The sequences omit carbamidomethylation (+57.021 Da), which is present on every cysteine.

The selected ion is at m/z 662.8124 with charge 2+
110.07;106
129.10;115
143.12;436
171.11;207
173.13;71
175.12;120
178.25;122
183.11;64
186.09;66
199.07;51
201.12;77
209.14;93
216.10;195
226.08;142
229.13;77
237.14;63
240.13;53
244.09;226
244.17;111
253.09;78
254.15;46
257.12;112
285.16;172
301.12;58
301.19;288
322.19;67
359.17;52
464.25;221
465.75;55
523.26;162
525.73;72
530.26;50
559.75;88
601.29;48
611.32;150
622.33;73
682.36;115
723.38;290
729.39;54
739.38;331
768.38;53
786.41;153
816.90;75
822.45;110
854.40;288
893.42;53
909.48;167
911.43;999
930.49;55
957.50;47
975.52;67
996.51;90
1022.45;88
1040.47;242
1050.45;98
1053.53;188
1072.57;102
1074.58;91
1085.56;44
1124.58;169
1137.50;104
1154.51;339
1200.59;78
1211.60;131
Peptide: AVNEGDGAFYGPK
Probability: 99%
Mods: none
Molecular formula: C59H85N15O20
Mass error: +0.5 ppm
Intensity explained: 54%
Backbone bonds with an ion: 10 of 12
Measured neutral mass: 1323.610 Da
Order not fixed by the main ion series: A1-V2, P12-K13
Peak identities:
y1-18	129.10
a2	143.12
b2	171.11
int NE-28	216.10
int NE-18	226.08
int NE	244.09
y2	244.17
b3	285.16
y3	301.19
y4	464.25
y5	611.32
y6	682.36
y7	739.38
y8	854.40
y9-18	893.42
y9	911.43
y10-18	1022.45
y10	1040.47
y11	1154.51

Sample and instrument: The specimen is from Moorella thermoacetica ATCC 39073. Conditions of this sample: strain: ATCC 39073. The digestion used trypsin. Fragmentation was carried out by HCD, with Orbitrap Fusion Lumos as the instrument.